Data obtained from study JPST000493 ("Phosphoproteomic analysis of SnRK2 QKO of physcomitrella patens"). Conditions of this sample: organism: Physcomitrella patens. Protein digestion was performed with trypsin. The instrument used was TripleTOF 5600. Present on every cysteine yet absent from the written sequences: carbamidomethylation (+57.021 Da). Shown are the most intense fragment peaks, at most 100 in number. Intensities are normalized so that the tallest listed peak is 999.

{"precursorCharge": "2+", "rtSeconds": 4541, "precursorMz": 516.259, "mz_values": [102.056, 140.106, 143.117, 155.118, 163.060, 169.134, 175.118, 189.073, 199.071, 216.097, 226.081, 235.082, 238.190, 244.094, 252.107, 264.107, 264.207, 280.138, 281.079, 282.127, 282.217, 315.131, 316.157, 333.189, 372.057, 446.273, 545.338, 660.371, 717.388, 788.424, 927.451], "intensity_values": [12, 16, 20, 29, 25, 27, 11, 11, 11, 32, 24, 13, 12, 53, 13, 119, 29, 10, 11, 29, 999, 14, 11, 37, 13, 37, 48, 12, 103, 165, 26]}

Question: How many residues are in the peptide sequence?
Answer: Number of residues: 10.

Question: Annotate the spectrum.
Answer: 102.056: immonium E, 175.118: y1, 216.097: a2, 226.081: b2-H2O, 244.094: b2, 315.131: b3, 316.157: y3-NH3, 333.189: y3, 446.273: y4, 545.338: y5, 660.371: y6, 717.388: y7, 788.424: y8

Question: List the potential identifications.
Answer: NEAGDVIGTR [0.99]